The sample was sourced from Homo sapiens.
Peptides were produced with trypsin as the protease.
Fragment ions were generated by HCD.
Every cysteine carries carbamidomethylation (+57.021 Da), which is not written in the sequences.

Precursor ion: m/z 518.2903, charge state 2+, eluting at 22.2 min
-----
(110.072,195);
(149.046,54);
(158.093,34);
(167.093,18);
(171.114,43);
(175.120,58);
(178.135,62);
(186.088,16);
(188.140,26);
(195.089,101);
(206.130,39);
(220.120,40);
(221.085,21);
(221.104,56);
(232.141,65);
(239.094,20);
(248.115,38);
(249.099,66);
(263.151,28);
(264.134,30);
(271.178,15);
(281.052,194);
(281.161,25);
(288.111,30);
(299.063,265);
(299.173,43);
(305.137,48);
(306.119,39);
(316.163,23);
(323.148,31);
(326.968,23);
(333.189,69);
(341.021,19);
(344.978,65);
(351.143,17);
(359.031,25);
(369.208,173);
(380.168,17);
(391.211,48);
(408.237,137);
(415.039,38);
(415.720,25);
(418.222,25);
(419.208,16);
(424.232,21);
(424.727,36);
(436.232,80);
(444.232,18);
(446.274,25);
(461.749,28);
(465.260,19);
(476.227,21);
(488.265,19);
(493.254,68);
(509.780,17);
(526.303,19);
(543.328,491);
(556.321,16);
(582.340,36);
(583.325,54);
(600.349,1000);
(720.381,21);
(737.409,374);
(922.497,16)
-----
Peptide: LGQHGPLTGR
Assignment confidence: secure
Other possibilities: none
Formula: C44H74N16O13 | Matched intensity: 72% | Source protein: Zinc transporter ZIP5 (SLC39A5, Q6ZMH5) | Species: Homo sapiens | Residues the ladder does not order: none
Peak labels: y1 (175.12), y2 (232.14), y3 (333.19), y4 (446.27), y5 (543.33), y6 (600.35), y7 (737.41), y7²⁺ (369.21), y9 (922.50), y9²⁺ (461.75), b2 (171.11), b3 (299.17), b4 (436.23), b5 (493.25), y1-NH3 (158.09), y3-NH3 (316.16), y5-NH3 (526.30), y6-H2O (582.34), y6-NH3 (583.33), y7-NH3 (720.38), y8-H2O²⁺ (424.23), y8-NH3²⁺ (424.73), b3-H2O (281.16), b4-H2O (418.22), b4-NH3 (419.21), b5-NH3 (476.23), a3 (271.18), a4 (408.24), a5 (465.26), p-NH3²⁺ (509.78), internal-HG-CO (167.09), internal-GQ (186.09), internal-HG (195.09), internal-GQH (323.15), internal-GQHG (380.17), imm. H (110.07)